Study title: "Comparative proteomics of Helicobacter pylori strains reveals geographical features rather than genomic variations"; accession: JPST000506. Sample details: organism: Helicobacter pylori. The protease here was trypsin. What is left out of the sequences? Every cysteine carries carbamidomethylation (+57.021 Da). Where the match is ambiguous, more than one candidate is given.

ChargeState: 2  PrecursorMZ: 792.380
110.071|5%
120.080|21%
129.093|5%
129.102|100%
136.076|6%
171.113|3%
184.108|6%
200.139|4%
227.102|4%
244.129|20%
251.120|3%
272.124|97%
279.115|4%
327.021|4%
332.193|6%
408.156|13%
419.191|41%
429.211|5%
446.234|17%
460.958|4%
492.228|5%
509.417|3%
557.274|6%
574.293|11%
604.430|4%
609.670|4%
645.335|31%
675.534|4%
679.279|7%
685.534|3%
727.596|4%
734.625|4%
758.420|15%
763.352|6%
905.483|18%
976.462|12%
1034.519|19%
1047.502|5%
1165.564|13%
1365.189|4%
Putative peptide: (carb)-IDFMEFLAQNNAK (fairly confident)
Mods: carbamylation on the N-terminus
Molecular formula: C70H106N18O22S
Calculated monoisotopic mass: 1582.7450 Da
Share of listed intensity explained: 82%
Cleavages seen: 9 of 12
Order not fixed by the main ion series: I1-D2, N11-K13
Interpreted peaks:
  332.19 y3
  446.23 y4
  574.29 y5
  645.34 y6
  758.42 y7
  905.48 y8
  1034.52 y9
  1165.56 y10
  272.12 b2
  419.19 b3
  679.28 b5
  200.14 y2-H2O
  429.21 y4-NH3
  557.27 y5-NH3
  129.10 a1
  244.13 a2
  251.12 int FM-CO
  279.12 int FM
  408.16 int FME
  120.08 immonium F